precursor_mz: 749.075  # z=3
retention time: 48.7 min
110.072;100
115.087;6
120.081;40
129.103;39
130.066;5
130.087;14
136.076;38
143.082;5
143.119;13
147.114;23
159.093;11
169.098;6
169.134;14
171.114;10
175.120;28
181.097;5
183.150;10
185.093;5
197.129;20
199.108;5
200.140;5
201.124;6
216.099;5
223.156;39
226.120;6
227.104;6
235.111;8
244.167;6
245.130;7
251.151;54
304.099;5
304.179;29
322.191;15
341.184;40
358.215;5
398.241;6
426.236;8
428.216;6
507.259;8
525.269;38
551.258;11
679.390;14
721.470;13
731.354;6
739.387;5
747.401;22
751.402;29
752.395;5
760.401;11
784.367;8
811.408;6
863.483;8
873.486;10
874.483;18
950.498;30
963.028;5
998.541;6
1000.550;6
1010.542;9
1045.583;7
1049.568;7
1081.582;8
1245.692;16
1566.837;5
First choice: HLAPFLPSHPVVPTGGIPSPD[Dehydrated]K (0.90)
Explained intensity: 68%
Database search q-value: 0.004
Neutral mass: 2244.203 Da
Residues whose order the peaks leave open: H1-L2, P4-L6, P7-S8, P10-V11, P13-T14, G15-I17, P20-D21
Interpreted peaks: 110.072: imm H | 251.151: b2 | 341.184: y3 | 120.081: imm F | 129.103: y1-H2O | 223.156: a2 | 525.269: y5 | 950.498: y10 | 304.179: b3-H2O | 147.114: y1 | 197.129: internal-PV | 1245.692: y13 | 322.191: b3 | 679.390: b6 | 169.134: internal-PV-CO | 130.087: y1-NH3 | 143.119: internal-GI-CO | 171.114: internal-GI | 507.259: y5-H2O | 426.236: internal-PTGGI | 863.483: b8 | 245.130: internal-PF | 1049.568: y11 | 1045.583: y21-H2O^2 | 1000.550: b9 | 169.098: internal-AP | 227.104: y2-NH3 | 226.120: y2-H2O | 428.216: y4 | 185.093: internal-PS | 1566.837: y16 | 752.395: y8 | 216.099: internal-TGG | 358.215: internal-PFL | 199.108: internal-PT | 181.097: internal-PT-H2O

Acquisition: Digestion: trypsin. For these spectra the fragmentation method was HCD.